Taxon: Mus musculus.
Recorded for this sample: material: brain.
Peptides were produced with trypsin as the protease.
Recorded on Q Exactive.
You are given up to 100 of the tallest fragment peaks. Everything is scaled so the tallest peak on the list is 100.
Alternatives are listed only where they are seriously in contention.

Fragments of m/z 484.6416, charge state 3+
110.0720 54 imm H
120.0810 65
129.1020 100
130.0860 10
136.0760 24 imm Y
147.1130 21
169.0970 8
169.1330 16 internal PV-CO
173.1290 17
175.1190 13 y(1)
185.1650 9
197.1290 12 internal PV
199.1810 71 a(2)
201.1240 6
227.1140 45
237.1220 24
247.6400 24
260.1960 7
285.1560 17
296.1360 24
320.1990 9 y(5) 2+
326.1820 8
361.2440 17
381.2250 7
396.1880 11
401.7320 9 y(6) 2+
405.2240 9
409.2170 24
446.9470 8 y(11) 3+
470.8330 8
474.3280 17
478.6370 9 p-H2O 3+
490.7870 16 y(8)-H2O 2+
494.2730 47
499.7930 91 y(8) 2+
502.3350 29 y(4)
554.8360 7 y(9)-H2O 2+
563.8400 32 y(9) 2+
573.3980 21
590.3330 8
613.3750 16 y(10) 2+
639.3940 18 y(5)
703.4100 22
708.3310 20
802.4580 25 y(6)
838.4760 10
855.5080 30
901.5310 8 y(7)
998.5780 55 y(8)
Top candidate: LIVKPVYHTLIR
Posterior probability: 0.99
Modified residues: none
Theoretical neutral mass: 1450.9024 Da
Bonds covered: 9 of 11
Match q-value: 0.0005
Observed mass: 1450.903 Da
Cleavage: one end was not made by the enzyme
Order not shown by the fragments: T9-I11